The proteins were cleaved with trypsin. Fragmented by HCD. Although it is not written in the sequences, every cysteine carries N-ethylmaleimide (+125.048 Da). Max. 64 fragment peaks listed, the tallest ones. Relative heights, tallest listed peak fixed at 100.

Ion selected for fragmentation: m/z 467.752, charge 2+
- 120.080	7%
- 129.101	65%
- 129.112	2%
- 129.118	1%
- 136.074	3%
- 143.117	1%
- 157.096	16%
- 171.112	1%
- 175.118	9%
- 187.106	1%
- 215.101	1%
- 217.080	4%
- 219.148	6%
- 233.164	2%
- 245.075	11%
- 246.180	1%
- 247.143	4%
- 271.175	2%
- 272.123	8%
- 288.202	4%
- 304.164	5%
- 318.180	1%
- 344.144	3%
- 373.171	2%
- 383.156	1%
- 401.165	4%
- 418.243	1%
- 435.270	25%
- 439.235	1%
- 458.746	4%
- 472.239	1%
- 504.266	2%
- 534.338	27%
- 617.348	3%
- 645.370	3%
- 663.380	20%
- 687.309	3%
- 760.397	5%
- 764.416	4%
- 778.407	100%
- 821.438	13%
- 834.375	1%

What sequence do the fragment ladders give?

Neutral mass 933.489 Da (precursor m/z 467.752, 2+).

y ladder, starting at 19.018 for water plus a proton, read from the C-terminus:
y1 175.118: +156.100 = R
y2 288.202: +113.084 = L/I
y3 435.270: +147.068 = F
y4 534.338: +99.068 = V
y5 663.380: +129.042 = E
y6 778.407: +115.027 = D
Going from the last y ion to the whole peptide (MH+): 156.09 = a gap that could be R, or G + V

b-ion ladder, read starting at the N-terminus, from a single proton (1.007):
b 157.096: +156.089 = a gap that could be R, or G + V
b 272.123: +115.027 = D
b 401.165: +129.042 = E

Sequence with mass gaps: [gap 156.089]DEVFLR. L is written for L/I.

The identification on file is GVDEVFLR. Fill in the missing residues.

Gap 156.089 -> GV (156.090)
Total: 933.492 Da calculated, 933.489 Da from the precursor.

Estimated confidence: 99%
Assignments: 120.080 = Imm-F, 129.101 = a2, 129.112 = Imm-R, 157.096 = b2, 175.118 = y1, 187.106 = int. VD-CO, 215.101 = int. VD, 217.080 = int. DE-CO, 219.148 = int. VF-CO, 245.075 = int. DE, 247.143 = int. VF, 271.175 = y2-NH3, 272.123 = b3, 288.202 = y2, 344.144 = int. VDE, 373.171 = a4, 383.156 = b4-H2O, 401.165 = b4, 418.243 = y3-NH3, 435.270 = y3, 458.746 = p-H2O++, 534.338 = y4, 645.370 = y5-H2O, 663.380 = y5, 778.407 = y6